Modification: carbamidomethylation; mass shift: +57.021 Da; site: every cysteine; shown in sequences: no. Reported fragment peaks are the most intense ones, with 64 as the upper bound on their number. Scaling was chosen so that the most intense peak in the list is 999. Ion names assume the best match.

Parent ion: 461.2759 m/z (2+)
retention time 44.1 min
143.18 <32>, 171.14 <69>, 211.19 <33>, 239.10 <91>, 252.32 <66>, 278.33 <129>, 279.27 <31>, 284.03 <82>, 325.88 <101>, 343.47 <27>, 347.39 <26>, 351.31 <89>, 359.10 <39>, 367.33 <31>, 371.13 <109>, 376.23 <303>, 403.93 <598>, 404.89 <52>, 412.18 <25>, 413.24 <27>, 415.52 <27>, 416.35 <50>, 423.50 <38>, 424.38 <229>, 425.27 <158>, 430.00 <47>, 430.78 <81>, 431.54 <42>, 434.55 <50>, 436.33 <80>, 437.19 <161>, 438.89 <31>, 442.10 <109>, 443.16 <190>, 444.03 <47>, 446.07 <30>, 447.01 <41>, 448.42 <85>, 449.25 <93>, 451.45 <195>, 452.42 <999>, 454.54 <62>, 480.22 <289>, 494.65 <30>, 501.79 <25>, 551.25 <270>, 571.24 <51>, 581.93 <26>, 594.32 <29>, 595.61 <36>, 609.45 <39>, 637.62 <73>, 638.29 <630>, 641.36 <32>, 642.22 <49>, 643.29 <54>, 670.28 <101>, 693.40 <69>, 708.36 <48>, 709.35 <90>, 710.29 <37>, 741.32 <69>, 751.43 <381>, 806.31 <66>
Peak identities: 351.31 (y3), 480.22 (y4), 551.25 (y5), 638.29 (y6), 751.43 (y7), 376.23 (y7++), 171.14 (b2), 284.03 (b3), 371.13 (b4), 442.10 (b5), 571.24 (b6), 670.28 (b7), 741.32 (b8), 452.42 (parent-H2O++)
Leading candidate: GLLSAEVAR[+6.0201]
Certainty: 0.99
Formula: C33[13C]6H70N12O13; Calculated mass: 920.5387 Da; Precursor mass error: -1.5 ppm; Protein match: Plectin (Plec, Q9QXS1); Taxon: Mus musculus; Precursor neutral mass: 920.537 Da

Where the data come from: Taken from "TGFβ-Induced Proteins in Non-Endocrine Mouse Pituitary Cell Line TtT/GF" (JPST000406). Source organism: Mus musculus. TtT/GF cells SILAC-labelled (light Arg/Lys vs 13C6 Arg/Lys); vehicle (light) mixed with TGFβ or SB431542 (heavy) samples; proteins fractionated into about 24 fractions; LC-MS/MS on LTQ Orbitrap. Sample details: strain: TtT/GF; material: cultured cells; silac mix: vehicle (light) and TGFβ (heavy); fraction: fraction 14. Proteolysis was carried out with trypsin. Analysis was carried out on LTQ Orbitrap. The fragment scans are low resolution (about ±0.5 m/z).